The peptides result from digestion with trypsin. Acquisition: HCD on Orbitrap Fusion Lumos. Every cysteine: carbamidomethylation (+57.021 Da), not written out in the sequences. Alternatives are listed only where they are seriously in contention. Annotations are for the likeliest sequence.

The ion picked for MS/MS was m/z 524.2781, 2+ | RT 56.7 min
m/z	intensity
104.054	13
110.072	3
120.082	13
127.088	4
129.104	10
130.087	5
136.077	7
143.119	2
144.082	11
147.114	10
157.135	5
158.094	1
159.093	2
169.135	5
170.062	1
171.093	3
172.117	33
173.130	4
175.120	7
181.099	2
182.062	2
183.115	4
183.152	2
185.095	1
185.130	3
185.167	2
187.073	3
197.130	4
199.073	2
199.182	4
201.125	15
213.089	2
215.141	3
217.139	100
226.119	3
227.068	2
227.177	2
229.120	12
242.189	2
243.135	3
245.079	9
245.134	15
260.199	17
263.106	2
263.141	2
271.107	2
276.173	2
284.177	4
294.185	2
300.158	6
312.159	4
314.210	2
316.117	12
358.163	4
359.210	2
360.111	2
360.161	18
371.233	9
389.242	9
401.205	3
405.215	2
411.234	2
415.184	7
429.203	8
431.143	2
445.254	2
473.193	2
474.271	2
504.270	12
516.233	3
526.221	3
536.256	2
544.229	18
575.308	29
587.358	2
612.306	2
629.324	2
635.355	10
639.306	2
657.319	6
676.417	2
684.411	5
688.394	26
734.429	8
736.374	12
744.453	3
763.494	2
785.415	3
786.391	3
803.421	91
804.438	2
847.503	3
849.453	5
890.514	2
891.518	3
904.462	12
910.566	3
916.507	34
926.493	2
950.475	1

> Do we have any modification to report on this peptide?
No, there is none to report.

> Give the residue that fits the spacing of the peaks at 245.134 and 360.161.
Here the gap is 115.027, a match for aspartate (D) with its residue mass of 115.027.

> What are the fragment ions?
147.114 y1, 260.199 y2, 389.242 y3, 504.270 y4, 575.308 y5, 688.394 y6, 803.421 y7, 916.507 y8, 245.134 b2, 360.161 b3, 129.104 y1-H2O, 130.087 y1-NH3, 242.189 y2-H2O, 371.233 y3-H2O, 785.415 y7-H2O, 786.391 y7-NH3, 217.139 a2, 157.135 internal-IA-CO, 185.130 internal-IA, 187.073 internal-AD, 201.125 internal-LD-CO, 215.141 internal-EL-CO, 227.068 internal-DE-H2O, 229.120 internal-LD, 243.135 internal-EL, 245.079 internal-DE, 300.158 internal-DIA, 316.117 internal-ADE, 358.163 internal-DEL, 415.184 internal-DIAD, 429.203 internal-IADE, 104.054 imm(M)

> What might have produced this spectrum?
MLDIADELK
Reliability: confident

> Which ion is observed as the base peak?
The peak at m/z 217.139 is the ion a2, which here means the first 2 residues (ML), charge 1+, minus CO.

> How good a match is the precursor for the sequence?
The mass error is +9.4 ppm, as the calculated m/z is 524.2732.

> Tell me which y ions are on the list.
y1, y2, y3, y4, y5, y6, y7 and y8.